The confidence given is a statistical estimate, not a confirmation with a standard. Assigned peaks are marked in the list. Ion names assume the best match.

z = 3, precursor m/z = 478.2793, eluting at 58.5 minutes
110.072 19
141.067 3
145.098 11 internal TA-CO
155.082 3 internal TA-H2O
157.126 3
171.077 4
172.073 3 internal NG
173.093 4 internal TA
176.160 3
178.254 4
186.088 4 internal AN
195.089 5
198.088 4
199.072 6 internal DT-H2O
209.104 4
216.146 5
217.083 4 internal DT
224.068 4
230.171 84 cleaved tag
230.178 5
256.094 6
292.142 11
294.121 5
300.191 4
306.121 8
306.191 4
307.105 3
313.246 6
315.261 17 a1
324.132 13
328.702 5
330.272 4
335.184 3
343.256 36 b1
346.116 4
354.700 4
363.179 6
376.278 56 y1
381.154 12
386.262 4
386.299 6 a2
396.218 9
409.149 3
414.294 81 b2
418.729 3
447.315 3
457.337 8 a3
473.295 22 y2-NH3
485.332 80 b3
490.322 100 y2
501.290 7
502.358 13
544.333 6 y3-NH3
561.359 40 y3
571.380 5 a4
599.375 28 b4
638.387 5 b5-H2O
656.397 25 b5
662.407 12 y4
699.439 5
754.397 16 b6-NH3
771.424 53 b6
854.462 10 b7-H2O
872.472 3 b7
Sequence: [+229.1629]-IAANGDTANK[+229.1629] 99%
PTMs: a TMT 6/10/11-plex tag on the N-terminus and a TMT 6/10/11-plex tag on K10 | Monoisotopic mass: 1431.8087 Da | Error: +5.1 ppm | Intensity explained: 78% | Bond coverage: 9 of 9 | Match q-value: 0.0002 | Source protein: Methylthioribose-1-phosphate isomerase (mtnA, B8FRM1) | Neutral mass: 1431.816 Da | Residues whose order the peaks leave open: none

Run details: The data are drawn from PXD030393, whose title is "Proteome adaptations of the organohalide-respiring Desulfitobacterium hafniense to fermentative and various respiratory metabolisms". The analysed material came from Desulfitobacterium hafniense DCB-2. The sample: strain: DCB-2; material: cells; extract: OFF-Gel peptide fraction; fraction: 07. Digestion protease: trypsin. The fragmentation method was HCD, and the measurements were made on Orbitrap Fusion Lumos.